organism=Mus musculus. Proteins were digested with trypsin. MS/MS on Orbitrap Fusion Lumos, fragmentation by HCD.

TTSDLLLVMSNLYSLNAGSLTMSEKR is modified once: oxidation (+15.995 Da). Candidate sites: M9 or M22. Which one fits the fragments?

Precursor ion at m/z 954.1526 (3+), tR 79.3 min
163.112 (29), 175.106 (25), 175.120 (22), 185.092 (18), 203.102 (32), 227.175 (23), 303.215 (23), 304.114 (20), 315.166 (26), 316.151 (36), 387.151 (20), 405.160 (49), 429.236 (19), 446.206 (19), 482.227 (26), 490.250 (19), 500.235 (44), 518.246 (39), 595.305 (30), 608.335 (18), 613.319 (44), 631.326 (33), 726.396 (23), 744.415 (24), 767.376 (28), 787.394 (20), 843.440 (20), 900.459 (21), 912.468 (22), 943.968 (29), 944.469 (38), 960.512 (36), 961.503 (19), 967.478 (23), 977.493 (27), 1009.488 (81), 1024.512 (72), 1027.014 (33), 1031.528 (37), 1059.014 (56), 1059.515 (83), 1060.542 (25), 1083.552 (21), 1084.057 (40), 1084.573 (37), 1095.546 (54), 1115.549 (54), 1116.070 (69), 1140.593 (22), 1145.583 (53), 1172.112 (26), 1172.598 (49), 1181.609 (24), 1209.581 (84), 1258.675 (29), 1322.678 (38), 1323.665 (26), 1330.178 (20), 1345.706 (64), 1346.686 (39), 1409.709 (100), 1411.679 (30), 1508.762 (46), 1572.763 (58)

The site is M22: TTSDLLLVMSNLYSLNAGSLTM[Oxidation]SEKR. Looking at y9 at 1024.512, y11 at 1209.581 and y13 at 1409.709, the match is with M22, not with M9.

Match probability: 0.99
Identified fragments:
mz,ion
175.12,y1
303.22,y2
767.38,y6
967.48,y8
1024.51,y9
1095.55,y10
1209.58,y11
1322.68,y12
1409.71,y13
1572.76,y14
843.44,y15^2+
900.46,y16^2+
943.97,y17^2+
1009.49,y18^2+
1059.01,y19^2+
1115.55,y20^2+
1172.11,y21^2+
203.10,b2
405.16,b4
518.25,b5
631.33,b6
744.42,b7
960.51,y9-CH4SO
1258.68,y12-CH4SO
1345.71,y13-CH4SO
1508.76,y14-CH4SO
977.49,y18-CH4SO^2+
185.09,b2-H2O
387.15,b4-H2O
500.24,b5-H2O
613.32,b6-H2O
726.40,b7-H2O
175.11,a2
490.25,a5
227.18,int LL
304.11,int TSD
315.17,int SNL
316.15,int SDL
429.24,int SDLL
446.21,int MSNL
944.47,y17^2+ iso1
1059.52,y19^2+ iso1